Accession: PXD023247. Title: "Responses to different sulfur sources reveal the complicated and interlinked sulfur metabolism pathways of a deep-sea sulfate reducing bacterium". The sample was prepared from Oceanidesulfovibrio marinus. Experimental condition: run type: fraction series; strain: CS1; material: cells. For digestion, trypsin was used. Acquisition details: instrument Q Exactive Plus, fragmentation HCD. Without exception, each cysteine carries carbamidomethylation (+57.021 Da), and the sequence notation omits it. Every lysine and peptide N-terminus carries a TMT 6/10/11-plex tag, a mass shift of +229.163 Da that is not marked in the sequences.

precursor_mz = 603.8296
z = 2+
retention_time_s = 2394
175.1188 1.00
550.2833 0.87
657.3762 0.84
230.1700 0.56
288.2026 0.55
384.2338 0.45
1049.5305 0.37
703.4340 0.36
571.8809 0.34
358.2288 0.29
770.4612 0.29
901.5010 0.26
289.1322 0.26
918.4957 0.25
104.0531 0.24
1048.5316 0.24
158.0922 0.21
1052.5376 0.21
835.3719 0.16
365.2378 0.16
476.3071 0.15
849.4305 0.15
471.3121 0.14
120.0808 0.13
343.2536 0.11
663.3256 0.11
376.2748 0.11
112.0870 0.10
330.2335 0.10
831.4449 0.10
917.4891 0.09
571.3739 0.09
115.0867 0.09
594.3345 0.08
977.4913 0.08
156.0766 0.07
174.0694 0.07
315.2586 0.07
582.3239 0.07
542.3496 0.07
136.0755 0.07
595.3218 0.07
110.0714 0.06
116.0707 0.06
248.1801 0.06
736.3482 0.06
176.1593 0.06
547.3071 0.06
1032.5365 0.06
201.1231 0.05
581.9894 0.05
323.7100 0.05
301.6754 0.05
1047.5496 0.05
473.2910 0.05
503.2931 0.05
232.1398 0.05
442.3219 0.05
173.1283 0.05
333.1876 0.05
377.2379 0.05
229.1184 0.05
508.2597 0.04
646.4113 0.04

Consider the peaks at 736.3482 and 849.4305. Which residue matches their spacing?
The separation is 113.0823, consistent with leucine or isoleucine (L/I) at residue mass 113.0841.

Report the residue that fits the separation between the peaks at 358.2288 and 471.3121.
Gap of 113.0833 observed, consistent with residue mass 113.0841 for leucine or isoleucine (L/I).

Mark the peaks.
104.0531	immonium M
112.0870	immonium R-NH3
158.0922	y1-NH3
175.1188	y1
201.1231	DL-CO internal
229.1184	DL internal
230.1700	whole tag
289.1322	y2-NH3
330.2335	a1
358.2288	b1
471.3121	b2
542.3496	b3
550.2833	y4
595.3218	precursor-NH3^2
657.3762	b4
736.3482	y6
770.4612	b5
849.4305	y7
901.5010	b6
1032.5365	b7

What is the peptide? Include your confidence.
{"QLADLMMR": "99%"}

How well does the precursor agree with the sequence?
A theoretical m/z of 603.8304 puts the error at -1.4 ppm.

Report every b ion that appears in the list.
b1, b2, b3, b4, b5, b6 and b7.

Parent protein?
Tetratricopeptide repeat protein (E8L03_04855, A0ABX6NCG9), residues 157 to 164; it is shared, with other genes numbering 1.

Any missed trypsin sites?
None.